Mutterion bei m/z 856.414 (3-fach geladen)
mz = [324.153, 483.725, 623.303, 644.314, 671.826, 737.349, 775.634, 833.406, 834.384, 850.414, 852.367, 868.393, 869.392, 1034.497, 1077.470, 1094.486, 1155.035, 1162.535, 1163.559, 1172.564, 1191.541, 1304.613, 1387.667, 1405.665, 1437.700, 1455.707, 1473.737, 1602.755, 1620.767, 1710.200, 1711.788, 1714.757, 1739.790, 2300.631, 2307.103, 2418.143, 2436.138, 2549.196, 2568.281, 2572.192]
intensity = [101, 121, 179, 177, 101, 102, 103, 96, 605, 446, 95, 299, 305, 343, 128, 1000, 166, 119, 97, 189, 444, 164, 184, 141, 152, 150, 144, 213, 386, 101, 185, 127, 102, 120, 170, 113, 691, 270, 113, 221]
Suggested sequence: WLGDHSTAPEPLTQSLDSNKEEL - near certain, 99%
Modified residues: none; Taxon: Mus musculus; Neutral mass: 2566.220 Da; Order taken from the database: W1-A8, D17-E21
Ions assigned: 324.15 int(PEP); 623.30 y11-H2O++; 834.38 y7+; 850.41 y15++; 868.39 b8+; 869.39 b8+ iso1; 1034.50 y9+; 1094.49 b10+; 1191.54 b11+; 1304.61 b12+; 1387.67 b13-H2O+; 1405.67 b13+; 1455.71 y13-H2O+; 1473.74 y13+; 1602.76 y14+; 1620.77 b15+; 2307.10 b21+; 2418.14 b22-H2O+; 2436.14 b22+

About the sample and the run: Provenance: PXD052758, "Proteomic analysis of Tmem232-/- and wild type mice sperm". Organism: Mus musculus. The sample: material: sperm from caudal epididymis; time: 8 weeks old; multiplexed genotypes: Tmem232 knockout and wild type. The proteins had been digested by trypsin. Source instrument: timsTOF Pro. These are deconvoluted peaks, so an ion of higher charge, the precursor included, can appear at its 1+ m/z.